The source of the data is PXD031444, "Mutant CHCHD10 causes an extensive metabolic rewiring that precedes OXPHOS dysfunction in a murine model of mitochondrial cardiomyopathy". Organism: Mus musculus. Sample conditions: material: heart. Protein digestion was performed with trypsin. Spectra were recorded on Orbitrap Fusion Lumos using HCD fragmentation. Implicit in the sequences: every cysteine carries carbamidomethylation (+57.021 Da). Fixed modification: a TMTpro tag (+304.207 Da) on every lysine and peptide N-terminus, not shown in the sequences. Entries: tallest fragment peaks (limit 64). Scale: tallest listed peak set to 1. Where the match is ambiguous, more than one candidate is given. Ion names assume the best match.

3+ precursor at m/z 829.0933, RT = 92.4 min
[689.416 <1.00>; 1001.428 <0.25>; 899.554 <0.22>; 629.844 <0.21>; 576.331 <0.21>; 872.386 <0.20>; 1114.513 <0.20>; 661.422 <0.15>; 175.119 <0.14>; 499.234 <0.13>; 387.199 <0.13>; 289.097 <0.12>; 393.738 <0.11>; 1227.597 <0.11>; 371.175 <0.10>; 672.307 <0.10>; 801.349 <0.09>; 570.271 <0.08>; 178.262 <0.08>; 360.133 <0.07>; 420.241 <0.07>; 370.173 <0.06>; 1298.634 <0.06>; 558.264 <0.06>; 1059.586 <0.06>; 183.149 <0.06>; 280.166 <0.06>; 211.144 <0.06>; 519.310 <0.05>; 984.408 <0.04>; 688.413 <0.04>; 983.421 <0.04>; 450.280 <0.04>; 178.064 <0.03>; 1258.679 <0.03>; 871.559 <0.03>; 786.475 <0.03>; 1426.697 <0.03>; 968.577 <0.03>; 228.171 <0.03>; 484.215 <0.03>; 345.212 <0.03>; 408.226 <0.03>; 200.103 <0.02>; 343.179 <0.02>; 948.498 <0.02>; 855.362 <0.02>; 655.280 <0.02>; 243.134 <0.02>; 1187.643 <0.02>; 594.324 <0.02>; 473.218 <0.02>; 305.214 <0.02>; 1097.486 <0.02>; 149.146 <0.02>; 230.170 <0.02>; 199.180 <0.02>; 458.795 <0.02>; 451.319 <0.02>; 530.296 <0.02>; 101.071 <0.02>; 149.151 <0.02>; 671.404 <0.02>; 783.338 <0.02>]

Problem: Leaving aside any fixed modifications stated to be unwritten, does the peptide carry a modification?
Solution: Modifications to report: none.

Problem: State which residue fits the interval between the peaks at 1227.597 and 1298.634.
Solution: That is a gap of 71.037, so it matches alanine (A) (residue mass 71.037).

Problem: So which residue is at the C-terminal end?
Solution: R (arginine).

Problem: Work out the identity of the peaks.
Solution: 175.119 -> y(1)+ +R | 387.199 -> y(3)+ +PD | 558.264 -> y(5)+ +GN | 672.307 -> y(6)+ +N | 801.349 -> y(7)+ +E | 872.386 -> y(8)+ +A | 1001.428 -> y(9)+ +E | 1114.513 -> y(10)+ +L | 1227.597 -> y(11)+ +L | 1298.634 -> y(12)+ +A | 1426.697 -> y(13)+ +Q | 420.241 -> b(1)+ +D | 519.310 -> b(2)+ +V | 576.331 -> b(3)+ +G | 689.416 -> b(4)+ +L | 786.475 -> b(5)+ +P | 899.554 -> b(6)+ +L | 1059.586 -> b(7)+ +C | 1187.643 -> b(8)+ +Q | 1258.679 -> b(9)+ +A | 370.173 -> y(3)-NH3+ | 484.215 -> y(4)-NH3+ | 655.280 -> y(6)-NH3+ | 783.338 -> y(7)-H2O+ | 855.362 -> y(8)-NH3+ | 983.421 -> y(9)-H2O+ | 984.408 -> y(9)-NH3+ | 1097.486 -> y(10)-NH3+ | 671.404 -> b(4)-H2O+ | 661.422 -> a(4)+ | 871.559 -> a(6)+ | 183.149 -> int(LP-CO) | 200.103 -> int(QA) | 211.144 -> int(LP) | 243.134 -> int(LE) | 289.097 -> int(CQ) | 360.133 -> int(CQA) | 371.175 -> int(PLC) | 473.218 -> int(LCQA) | 499.234 -> int(PLCQ) | 570.271 -> int(PLCQA) | 101.071 -> Imm-Q | 305.214 -> cleaved tag

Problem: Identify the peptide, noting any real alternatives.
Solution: DVGLPLCQALLEAENGNPDR
Confidence in the match: 0.99

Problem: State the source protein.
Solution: Tetratricopeptide repeat protein 38 (Ttc38, A3KMP2), residues 370 to 389.

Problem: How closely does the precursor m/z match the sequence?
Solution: Calculated m/z 829.0941 implies an error of -0.9 ppm.

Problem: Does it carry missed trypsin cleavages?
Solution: Missed sites: 0.